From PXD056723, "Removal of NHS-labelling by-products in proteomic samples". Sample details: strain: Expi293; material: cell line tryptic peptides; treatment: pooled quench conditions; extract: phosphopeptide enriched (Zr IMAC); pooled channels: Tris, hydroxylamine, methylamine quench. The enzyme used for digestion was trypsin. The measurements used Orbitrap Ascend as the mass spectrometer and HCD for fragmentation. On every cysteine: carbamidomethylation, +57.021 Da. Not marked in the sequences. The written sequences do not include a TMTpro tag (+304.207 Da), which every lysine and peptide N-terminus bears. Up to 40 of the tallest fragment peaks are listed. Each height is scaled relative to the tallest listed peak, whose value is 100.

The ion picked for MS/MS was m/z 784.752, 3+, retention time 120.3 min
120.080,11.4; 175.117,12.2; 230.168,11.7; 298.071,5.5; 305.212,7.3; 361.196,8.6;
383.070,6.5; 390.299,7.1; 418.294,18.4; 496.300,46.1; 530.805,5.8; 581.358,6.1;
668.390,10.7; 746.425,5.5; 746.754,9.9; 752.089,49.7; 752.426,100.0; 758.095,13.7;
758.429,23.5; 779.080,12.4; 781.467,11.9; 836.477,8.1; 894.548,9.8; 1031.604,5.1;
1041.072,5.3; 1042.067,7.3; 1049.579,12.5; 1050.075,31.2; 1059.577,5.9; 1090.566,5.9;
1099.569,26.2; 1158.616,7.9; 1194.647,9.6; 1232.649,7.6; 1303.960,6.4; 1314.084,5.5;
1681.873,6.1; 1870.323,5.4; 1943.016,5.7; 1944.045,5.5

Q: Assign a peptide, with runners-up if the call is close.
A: LYSILQGDS[+79.9663]PTKWR
Probability: 90%
Could also be: LYSILQGDSPT[+79.9663]KWR, 5%

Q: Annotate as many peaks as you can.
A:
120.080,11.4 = unassigned; 175.117,12.2 = y1; 230.168,11.7 = unassigned; 298.071,5.5 = unassigned; 305.212,7.3 = tag ion; 361.196,8.6 = y2;
383.070,6.5 = unassigned; 390.299,7.1 = a1; 418.294,18.4 = b1; 496.300,46.1 = y5(2+); 530.805,5.8 = y6-H3PO4(2+); 581.358,6.1 = b2;
668.390,10.7 = b3; 746.425,5.5 = unassigned; 746.754,9.9 = unassigned; 752.089,49.7 = p-H3PO4(3+); 752.426,100.0 = p-H3PO4(3+) iso1; 758.095,13.7 = unassigned;
758.429,23.5 = unassigned; 779.080,12.4 = p-NH3(3+); 781.467,11.9 = b4; 836.477,8.1 = unassigned; 894.548,9.8 = b5; 1031.604,5.1 = unassigned;
1041.072,5.3 = unassigned; 1042.067,7.3 = unassigned; 1049.579,12.5 = unassigned; 1050.075,31.2 = unassigned; 1059.577,5.9 = unassigned; 1090.566,5.9 = unassigned;
1099.569,26.2 = unassigned; 1158.616,7.9 = unassigned; 1194.647,9.6 = b8; 1232.649,7.6 = y8-H3PO4; 1303.960,6.4 = unassigned; 1314.084,5.5 = unassigned;
1681.873,6.1 = unassigned; 1870.323,5.4 = unassigned; 1943.016,5.7 = unassigned; 1944.045,5.5 = unassigned